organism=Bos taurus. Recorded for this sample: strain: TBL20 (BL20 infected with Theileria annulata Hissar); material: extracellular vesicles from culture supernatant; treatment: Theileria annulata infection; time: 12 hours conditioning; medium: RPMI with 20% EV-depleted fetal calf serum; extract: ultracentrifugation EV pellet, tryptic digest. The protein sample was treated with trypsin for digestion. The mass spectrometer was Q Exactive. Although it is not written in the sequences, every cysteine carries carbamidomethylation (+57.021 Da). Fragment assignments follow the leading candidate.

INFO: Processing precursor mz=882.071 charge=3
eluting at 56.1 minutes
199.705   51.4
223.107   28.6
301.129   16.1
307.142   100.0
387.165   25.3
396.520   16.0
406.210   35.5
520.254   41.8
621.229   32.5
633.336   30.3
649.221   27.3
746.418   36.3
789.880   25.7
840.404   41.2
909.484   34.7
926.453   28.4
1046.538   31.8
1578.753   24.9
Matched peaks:
307.142: y2+
406.210: y3+
520.254: y4+
633.336: y5+
746.418: y6+
909.484: y7+
1046.538: y8+
1578.753: y14+
789.880: y14++
840.404: y15++
649.221: b5-NH3+
223.107: a2+
301.129: internal NW
387.165: internal WEA
Call: YSDNWEAVTGTGSTEHYLINVCK - 90%
Mods: only the fixed ones; Molecular formula: C115H170N30O40S; Share of listed intensity explained: 80%; Backbone bonds with an ion: 9 of 22; Protein: Cation-independent mannose-6-phosphate receptor (IGF2R, P08169); Taxon: Bos taurus; Measured neutral mass: 2643.191 Da